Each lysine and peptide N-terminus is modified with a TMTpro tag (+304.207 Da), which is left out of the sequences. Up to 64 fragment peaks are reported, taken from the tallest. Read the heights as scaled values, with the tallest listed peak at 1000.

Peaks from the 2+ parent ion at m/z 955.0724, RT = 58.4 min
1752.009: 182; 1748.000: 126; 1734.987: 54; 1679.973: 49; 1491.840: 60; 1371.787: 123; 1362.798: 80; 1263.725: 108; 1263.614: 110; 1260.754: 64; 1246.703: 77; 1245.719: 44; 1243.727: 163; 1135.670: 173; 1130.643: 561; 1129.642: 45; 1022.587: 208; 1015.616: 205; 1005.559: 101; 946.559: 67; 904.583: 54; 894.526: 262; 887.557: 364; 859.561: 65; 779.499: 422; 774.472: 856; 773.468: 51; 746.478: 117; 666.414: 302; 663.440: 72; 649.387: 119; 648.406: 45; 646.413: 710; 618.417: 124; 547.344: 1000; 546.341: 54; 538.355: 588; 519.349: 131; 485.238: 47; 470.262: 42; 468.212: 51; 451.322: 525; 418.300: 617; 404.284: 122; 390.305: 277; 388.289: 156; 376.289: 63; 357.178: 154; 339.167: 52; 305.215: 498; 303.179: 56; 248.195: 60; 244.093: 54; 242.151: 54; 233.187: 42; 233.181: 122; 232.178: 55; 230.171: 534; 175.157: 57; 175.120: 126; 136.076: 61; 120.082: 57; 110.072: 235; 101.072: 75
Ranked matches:
- LEVQLQDLQSK 99%
Elemental formula: C72[13C]14H147N17[15N]4O26
Monoisotopic mass: 1908.1177 Da
Mass error: +6.6 ppm
Cleavages seen: 10 of 10
Neutral mass: 1908.130 Da
Annotated peaks: 101.072: Imm-Q, 242.151: int. QL, 244.093: int. QD, 305.215: tag ion, 339.167: int. EVQ-H2O, 357.178: int. EVQ, 390.305: a1, 418.300: b1, 451.322: y1, 470.262: int. EVQL, 485.238: int. QLQD, 519.349: a2, 538.355: y2, 547.344: b2, 618.417: a3, 646.413: b3, 648.406: y3-H2O, 649.387: y3-NH3, 666.414: y3, 746.478: a4, 774.472: b4, 779.499: y4, 859.561: a5, 887.557: b5, 894.526: y5, 946.559: p-NH3²⁺, 1005.559: y6-NH3, 1015.616: b6, 1022.587: y6, 1130.643: b7, 1135.670: y7, 1243.727: b8, 1245.719: y8-H2O, 1246.703: y8-NH3, 1263.725: y8, 1362.798: y9, 1371.787: b9, 1491.840: y10

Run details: The sample was obtained from Mus musculus. Conditions of this sample: run type: fraction series; material: liver; fraction: 48. Cleavage enzyme: trypsin. The instrument in this experiment was Orbitrap Exploris 480; ions were fragmented by HCD.